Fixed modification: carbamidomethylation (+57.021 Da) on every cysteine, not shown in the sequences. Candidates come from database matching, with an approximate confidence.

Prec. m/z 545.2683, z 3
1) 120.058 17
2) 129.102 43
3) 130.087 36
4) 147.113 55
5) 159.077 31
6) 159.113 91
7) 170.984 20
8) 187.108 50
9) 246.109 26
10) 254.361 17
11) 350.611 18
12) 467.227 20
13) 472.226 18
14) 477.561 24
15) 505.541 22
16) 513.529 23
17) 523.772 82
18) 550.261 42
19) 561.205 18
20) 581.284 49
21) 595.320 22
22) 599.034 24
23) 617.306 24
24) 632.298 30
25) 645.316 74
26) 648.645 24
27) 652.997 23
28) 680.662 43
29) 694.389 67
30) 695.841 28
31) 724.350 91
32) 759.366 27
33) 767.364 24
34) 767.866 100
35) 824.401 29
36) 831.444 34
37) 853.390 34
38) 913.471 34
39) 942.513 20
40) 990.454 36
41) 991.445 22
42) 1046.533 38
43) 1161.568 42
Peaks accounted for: y1 +K 147.11 | y4 +YRE 595.32 | y5 +V 694.39 | y6 +H 831.44 | y9 +GGT 1046.53 | y9^2 523.77 | y10 +D 1161.57 | y10^2 581.28 | y12^2 +GA 645.32 | y13^2 +T 695.84 | y14^2 +G 724.35 | y15^2 +S 767.87 | b2 +VS 187.11 | y1-18 129.10 | y1-17 130.09 | a2 159.11 | int(GT) 159.08 | int(SGT) 246.11
Proposed peptide: VSGTGADGGTHVYREK [99%]
PTMs: none | Chemical formula: C68H108N22O25 | Monoisotopic mass: 1632.7856 Da | Error: -1.5 ppm | Explained intensity: 60% | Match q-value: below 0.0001 | Taxon: Trichoplusia ni | Precursor neutral mass: 1632.783 Da

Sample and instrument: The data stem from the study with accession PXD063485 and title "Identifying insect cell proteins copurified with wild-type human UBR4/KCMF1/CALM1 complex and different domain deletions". Sample origin: Trichoplusia ni. Experimental condition: strain: High Five cells; material: purified recombinant human UBR4/KCMF1/CALM1 complex with copurified insect proteins; extract: HisTrap affinity and size-exclusion purification. Protease for the digest: trypsin. Fragmentation: HCD; instrument: Orbitrap Exploris 480.